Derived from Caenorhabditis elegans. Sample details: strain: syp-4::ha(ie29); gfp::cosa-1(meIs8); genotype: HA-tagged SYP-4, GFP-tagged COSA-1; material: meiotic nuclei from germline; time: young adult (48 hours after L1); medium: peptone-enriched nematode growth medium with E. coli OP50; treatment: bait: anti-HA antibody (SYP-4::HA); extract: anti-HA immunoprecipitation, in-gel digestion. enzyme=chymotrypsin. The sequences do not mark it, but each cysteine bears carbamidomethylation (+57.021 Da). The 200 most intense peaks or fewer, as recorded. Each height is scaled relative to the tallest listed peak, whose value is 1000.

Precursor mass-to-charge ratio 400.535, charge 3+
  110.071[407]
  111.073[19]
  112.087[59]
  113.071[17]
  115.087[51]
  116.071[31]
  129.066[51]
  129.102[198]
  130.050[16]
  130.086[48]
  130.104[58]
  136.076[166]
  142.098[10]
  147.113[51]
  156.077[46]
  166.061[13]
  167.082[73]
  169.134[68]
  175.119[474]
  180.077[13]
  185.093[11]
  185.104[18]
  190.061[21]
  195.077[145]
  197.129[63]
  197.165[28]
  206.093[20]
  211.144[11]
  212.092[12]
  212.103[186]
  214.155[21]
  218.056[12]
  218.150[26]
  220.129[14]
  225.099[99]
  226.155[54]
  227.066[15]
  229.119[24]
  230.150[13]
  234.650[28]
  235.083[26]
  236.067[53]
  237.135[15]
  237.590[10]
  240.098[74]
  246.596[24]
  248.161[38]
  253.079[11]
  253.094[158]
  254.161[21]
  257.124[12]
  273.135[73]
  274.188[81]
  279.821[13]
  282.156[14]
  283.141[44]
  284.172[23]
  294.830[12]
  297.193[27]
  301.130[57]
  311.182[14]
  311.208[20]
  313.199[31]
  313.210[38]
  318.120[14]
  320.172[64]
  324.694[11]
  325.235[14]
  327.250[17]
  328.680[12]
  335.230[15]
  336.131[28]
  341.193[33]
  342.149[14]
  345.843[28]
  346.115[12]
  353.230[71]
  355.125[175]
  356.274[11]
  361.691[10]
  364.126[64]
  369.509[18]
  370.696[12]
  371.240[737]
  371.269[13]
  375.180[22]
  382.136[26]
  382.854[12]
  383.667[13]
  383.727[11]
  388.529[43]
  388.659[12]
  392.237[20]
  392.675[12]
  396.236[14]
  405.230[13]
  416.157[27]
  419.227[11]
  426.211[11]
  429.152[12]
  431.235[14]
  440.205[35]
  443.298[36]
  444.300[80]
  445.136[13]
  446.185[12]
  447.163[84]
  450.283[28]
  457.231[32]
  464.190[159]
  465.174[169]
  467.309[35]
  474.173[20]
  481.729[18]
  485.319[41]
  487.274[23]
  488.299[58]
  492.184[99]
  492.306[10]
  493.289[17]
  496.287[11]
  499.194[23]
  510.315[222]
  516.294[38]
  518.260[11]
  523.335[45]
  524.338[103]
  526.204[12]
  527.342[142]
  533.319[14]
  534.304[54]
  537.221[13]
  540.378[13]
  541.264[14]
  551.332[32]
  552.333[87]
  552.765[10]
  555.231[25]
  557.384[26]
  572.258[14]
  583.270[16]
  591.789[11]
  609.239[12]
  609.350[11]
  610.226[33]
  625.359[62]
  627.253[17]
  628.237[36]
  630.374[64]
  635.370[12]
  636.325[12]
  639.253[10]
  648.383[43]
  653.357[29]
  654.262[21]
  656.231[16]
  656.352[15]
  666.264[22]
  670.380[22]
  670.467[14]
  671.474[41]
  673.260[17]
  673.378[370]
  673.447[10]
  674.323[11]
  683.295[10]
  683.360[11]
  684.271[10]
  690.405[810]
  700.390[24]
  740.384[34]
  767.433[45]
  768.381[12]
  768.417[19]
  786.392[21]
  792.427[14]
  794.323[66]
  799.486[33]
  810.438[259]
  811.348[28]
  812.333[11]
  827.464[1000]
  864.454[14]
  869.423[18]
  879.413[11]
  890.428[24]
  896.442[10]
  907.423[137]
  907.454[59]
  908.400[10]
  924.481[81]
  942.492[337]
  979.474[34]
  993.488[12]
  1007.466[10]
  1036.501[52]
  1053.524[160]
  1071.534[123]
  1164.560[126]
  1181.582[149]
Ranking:
  QEDHYRPVR (99%)
Chemical formula: C51H78N18O16
Observed mass: 1198.583 Da
Termini: one end was not made by the enzyme
Interpreted peaks:
mz,ion
175.12,y(1)
274.19,y(2)
371.24,y(3)
527.34,y(4)
690.41,y(5)
827.46,y(6)
942.49,y(7)
1071.53,y(8)
673.26,b(5)
353.23,y(3)-H2O
510.32,y(4)-NH3
673.38,y(5)-NH3
810.44,y(6)-NH3
924.48,y(7)-H2O
1053.52,y(8)-H2O
240.10,b(2)-H2O
355.13,b(3)-H2O
492.18,b(4)-H2O
246.60,b(4)-H2O 2+
656.23,b(5)-NH3
811.35,b(6)-H2O
812.33,b(6)-NH3
908.40,b(7)-H2O
1007.47,b(8)-H2O
169.13,int(PV-CO)
197.13,int(PV)
225.10,int(DH-CO)
253.09,int(DH)
254.16,int(RP)
273.14,int(HY-CO)
301.13,int(HY)
320.17,int(YR)
364.13,int(EDH-H2O)
382.14,int(EDH)
416.16,int(DHY)
457.23,int(HYR)
516.29,int(YRPV)
572.26,int(DHYR)
110.07,imm(H)
112.09,imm(R-NH3)
136.08,imm(Y)
111.07,imm(H) isotope